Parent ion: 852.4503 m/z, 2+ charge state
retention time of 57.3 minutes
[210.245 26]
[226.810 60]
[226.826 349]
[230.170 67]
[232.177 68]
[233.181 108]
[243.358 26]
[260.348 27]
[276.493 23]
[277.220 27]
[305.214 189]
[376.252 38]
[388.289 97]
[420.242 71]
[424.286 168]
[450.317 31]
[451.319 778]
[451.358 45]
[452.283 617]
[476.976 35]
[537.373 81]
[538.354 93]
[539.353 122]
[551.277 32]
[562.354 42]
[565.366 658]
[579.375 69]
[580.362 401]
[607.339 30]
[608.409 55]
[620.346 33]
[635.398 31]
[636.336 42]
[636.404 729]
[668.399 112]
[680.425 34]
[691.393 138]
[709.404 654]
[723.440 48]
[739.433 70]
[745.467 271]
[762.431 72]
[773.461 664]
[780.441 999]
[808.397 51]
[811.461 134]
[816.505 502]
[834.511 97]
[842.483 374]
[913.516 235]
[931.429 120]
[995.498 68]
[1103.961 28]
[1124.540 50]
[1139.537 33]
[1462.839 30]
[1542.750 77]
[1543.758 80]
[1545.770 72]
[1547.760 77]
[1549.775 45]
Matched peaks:
ion	m/z
y1 +K(tmtpro)	451.319
y2 +E	580.362
y3 +E	709.404
y4 +A	780.441
y5 +C(triox)	931.429
y7 +AH	1139.537
b1 +(tmtpro)-F	452.283
b2 +L	565.366
b3 +A	636.404
b4 +H	773.461
b6 +C(triox)A	995.498
b7 +E	1124.540
y2-H2O	562.354
y3-H2O	691.393
y4-H2O	762.431
a1	424.286
a2	537.373
a3	608.409
a4	745.467
whole tag	305.214
Ranked matches:
#1 (tmtpro)-FLAHC(triox)AEEK(tmtpro) 90%
Precursor mass error: +0.9 ppm; Explained intensity: 65%; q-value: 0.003; Protein: Iron-containing redox enzyme family protein (Bd2464, Q6MKD5); Residues: 69-77; Measured neutral mass: 1702.886 Da; Residues the ladder does not order: none

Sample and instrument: The proteins had been digested by trypsin. Measured on Orbitrap Fusion Lumos.